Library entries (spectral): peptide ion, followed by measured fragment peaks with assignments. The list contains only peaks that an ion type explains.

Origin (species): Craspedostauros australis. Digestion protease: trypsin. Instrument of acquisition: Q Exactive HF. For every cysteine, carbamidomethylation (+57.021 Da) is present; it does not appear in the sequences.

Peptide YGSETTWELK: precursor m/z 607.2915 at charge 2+
84.081:79 imm. K-NH3
86.097:360 imm. L/I
129.102:140 y1-H2O
130.087:71 y1-NH3
136.076:999 imm. Y
147.113:138 y1
193.098:117 a2
215.140:84 EL-CO internal
221.093:244 b2
243.134:92 EL internal
260.197:131 y2
389.241:58 y3
488.242:63 y8-H2O(2+)
676.365:72 y5
777.418:154 y6
906.454:47 y7
993.481:160 y8
1050.510:222 y9
Confidence: very high